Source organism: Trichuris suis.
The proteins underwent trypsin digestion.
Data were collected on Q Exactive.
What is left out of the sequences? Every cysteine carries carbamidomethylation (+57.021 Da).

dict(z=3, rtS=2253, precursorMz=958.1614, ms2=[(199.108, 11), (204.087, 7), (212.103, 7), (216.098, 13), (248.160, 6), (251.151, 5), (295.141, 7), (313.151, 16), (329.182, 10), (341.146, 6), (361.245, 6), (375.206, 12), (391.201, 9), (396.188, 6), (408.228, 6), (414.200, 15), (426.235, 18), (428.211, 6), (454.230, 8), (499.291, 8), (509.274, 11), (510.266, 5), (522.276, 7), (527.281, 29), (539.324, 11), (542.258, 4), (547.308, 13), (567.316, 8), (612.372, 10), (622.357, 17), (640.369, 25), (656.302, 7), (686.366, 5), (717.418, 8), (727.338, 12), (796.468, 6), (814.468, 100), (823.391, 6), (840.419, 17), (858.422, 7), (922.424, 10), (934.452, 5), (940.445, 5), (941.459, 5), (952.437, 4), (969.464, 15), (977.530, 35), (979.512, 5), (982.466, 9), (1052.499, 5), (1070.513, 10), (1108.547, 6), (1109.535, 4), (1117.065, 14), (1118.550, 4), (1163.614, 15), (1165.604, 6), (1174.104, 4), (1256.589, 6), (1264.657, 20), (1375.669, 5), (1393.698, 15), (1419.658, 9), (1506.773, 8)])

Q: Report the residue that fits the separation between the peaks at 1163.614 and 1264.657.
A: The gap comes to 101.043. The residue that fits is threonine (T), residue mass 101.048.

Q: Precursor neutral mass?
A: The calculation (m/z − 1.00728) × 3 returns 2871.462 Da.

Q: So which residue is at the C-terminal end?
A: Lysine (K).

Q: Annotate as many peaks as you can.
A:
  248.160 y2+
  361.245 y3+
  547.308 y5+
  717.418 y7+
  814.468 y8+
  977.530 y9+
  1163.614 y10+
  1264.657 y11+
  1393.698 y12+
  1506.773 y13+
  1117.065 y20++
  199.108 b2+
  414.200 b4+
  527.281 b5+
  640.369 b6+
  1108.547 y20-NH3++
  396.188 b4-H2O+
  509.274 b5-H2O+
  622.357 b6-H2O+
  499.291 a5+
  612.372 a6+
  216.098 int. SQ
  295.141 int. PSQ-H2O
  313.151 int. PSQ
  329.182 int. SQL
  426.235 int. PSQL
  428.211 int. PSDK
  454.230 int. PGLGE
  542.258 int. PSDKN
  567.316 int. PGLGEL
  656.302 int. PSDKNN

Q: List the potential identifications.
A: TPSQLIPSDKNNALETWYPGLGELTK
Reliability: very high, 99%
Alternative assignments: none close

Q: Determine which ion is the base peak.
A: The annotation at m/z 814.468 is y8+, which stands for the last 8 residues (PGLGELTK), charge 1+.

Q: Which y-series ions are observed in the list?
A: y2, y3, y5, y7, y8, y9, y10, y11, y12, y13 and y20.

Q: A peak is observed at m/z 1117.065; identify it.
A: m/z 1117.065: y20++, the last 20 residues (PSDKNNALETWYPGLGELTK), charge 2+.